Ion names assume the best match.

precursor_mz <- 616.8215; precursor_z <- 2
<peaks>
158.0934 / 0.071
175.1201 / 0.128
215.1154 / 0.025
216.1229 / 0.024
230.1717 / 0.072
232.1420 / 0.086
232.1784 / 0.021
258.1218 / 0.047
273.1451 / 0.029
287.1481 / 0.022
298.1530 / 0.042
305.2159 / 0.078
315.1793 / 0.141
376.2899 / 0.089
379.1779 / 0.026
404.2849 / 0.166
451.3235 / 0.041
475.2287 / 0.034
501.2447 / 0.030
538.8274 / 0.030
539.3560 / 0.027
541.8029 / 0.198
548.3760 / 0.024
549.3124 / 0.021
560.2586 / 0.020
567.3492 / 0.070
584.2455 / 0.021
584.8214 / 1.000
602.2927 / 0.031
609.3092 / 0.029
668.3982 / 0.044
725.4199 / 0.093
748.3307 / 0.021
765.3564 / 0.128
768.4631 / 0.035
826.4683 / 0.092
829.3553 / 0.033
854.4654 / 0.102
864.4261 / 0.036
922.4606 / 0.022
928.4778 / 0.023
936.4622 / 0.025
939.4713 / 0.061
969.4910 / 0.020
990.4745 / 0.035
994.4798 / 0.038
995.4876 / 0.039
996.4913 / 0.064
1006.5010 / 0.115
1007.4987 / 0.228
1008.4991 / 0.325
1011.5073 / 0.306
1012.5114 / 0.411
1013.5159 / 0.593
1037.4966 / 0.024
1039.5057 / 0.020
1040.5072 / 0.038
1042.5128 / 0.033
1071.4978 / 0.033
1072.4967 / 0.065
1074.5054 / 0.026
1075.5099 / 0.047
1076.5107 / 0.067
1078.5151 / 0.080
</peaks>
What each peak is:
- 175.1201: y1 +R
- 232.1420: y2 +G
- 379.1779: y3 +M(ox)
- 829.3553: y7
- 404.2849: b1 +(tmtpro)-V
- 567.3492: b2 +Y
- 668.3982: b3 +T
- 725.4199: b4 +G
- 854.4654: b5 +E
- 158.0934: y1-NH3
- 215.1154: y2-NH3
- 315.1793: y3-CH4SO
- 501.2447: y5-CH4SO
- 602.2927: y6-CH4SO
- 765.3564: y7-CH4SO
- 1040.5072: b7-H2O
- 376.2899: a1
- 539.3560: a2
- 826.4683: a5
- 584.8214: prec-CH4SO^2
- 305.2159: whole tag
Potential peptides:
#1 (tmtpro)-VYTGEM(ox)GR [99%]
Error: +7.5 ppm
Share of listed intensity explained: 42%
Backbone bonds with an ion: 7 of 7
Protein's organism: Mus musculus
Precursor neutral mass: 1231.628 Da
Residues the ladder does not order: none

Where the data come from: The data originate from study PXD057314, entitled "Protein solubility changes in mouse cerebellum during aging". Sample: Mus musculus. The study examines how protein solubility in mouse cerebellum changes with age, profiling soluble and insoluble (insolubilome) tissue fractions. Samples were pooled in one 18-plex TMT set, and each run is one basic pH reverse phase fraction of that pooled mix. Conditions of this sample: run type: fraction series; material: cerebellum; fraction: 64. Cleaved with trypsin. Acquired on Orbitrap Exploris 480 with HCD.